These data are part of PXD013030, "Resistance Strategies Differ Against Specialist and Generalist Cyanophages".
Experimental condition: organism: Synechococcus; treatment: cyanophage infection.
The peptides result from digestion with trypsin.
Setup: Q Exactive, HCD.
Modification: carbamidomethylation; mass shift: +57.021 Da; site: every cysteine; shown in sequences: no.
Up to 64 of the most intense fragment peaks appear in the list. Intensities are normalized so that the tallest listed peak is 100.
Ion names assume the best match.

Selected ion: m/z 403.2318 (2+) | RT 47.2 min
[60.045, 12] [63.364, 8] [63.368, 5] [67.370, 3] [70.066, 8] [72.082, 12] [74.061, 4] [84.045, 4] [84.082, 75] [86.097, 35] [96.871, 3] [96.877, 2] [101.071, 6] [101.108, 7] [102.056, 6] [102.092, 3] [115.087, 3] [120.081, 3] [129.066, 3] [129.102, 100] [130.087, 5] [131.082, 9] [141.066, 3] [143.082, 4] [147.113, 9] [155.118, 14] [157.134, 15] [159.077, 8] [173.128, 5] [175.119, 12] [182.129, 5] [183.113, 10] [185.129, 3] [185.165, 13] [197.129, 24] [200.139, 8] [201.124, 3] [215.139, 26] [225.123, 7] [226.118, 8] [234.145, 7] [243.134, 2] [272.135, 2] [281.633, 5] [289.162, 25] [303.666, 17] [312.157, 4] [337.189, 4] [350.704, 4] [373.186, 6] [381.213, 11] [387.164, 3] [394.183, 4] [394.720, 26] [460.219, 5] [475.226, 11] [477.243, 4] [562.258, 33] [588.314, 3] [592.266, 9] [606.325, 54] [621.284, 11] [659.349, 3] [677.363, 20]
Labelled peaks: 147.113 [y1] | 234.145 [y2] | 381.213 [y3] | 606.325 [y5] | 303.666 [y5 2+] | 677.363 [y6] | 200.139 [b2] | 659.349 [b6] | 129.102 [y1-H2O] | 130.087 [y1-NH3] | 588.314 [y5-H2O] | 182.129 [b2-H2O] | 183.113 [b2-NH3] | 101.108 [a1] | 394.720 [parent-NH3 2+] | 373.186 [internal PQF] | 460.219 [internal PQFS] | 60.045 [imm S] | 70.066 [imm P] | 84.045 [imm Q-NH3] | 84.082 [imm K-NH3] | 101.071 [imm Q] | 120.081 [imm F]
Call: KAPQFSK 99%
Modified residues: none; Elemental formula: C37H60N10O10; Precursor mass error: -0.4 ppm; Explained intensity: 53%; Order not shown by the fragments: P3-Q4